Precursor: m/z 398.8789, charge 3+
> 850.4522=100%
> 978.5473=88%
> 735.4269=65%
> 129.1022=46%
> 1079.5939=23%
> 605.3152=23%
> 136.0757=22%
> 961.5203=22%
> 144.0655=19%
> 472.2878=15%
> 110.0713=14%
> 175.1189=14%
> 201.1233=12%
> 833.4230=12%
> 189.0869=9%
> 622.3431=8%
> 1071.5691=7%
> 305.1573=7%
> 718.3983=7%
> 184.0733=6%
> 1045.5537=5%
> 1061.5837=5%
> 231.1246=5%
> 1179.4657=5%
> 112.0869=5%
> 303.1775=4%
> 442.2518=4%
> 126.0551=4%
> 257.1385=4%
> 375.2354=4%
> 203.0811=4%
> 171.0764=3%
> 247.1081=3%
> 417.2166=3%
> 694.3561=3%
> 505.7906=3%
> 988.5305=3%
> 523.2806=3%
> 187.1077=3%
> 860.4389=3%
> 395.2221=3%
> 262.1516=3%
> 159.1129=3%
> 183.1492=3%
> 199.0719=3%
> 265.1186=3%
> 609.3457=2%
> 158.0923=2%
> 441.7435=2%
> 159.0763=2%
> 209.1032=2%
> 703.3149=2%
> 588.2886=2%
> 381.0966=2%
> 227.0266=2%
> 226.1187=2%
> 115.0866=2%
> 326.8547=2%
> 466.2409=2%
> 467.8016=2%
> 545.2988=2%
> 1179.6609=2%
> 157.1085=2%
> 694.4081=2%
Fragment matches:
mz,ion
175.1189,y1
303.1775,y2
622.3431,y4
735.4269,y5
850.4522,y6
978.5473,y7
326.8547,y7+++
1079.5939,y8
157.1085,y1-H2O
158.0923,y1-NH3
442.2518,y3-NH3
605.3152,y4-NH3
718.3983,y5-NH3
833.4230,y6-NH3
417.2166,y6-NH3++
961.5203,y7-NH3
1061.5837,y8-H2O
199.0719,b2-H2O
189.0869,a2
112.0869,imm(R-NH3)
136.0757,imm(Y)
Interpretation: DTKDIYRQR, 0.99
Formula: C50H83N17O17 | Matched intensity: 65% | Bonds covered: 7 of 8 | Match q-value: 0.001 | Protein: Hyaluronidase-1 (HYAL1, Q12794) | Species: Homo sapiens | Measured neutral mass: 1193.615 Da | Order not fixed by the main ion series: Y6-R7

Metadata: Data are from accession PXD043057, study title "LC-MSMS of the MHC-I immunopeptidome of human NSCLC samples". The origin of the sample is Homo sapiens. Sample details: material: lung tumor tissue; clinical group: non-small cell lung carcinoma; extract: MHC class I immunoprecipitation (W6/32), eluted peptides. Digestion enzyme: none used. The instrument was orbitrap.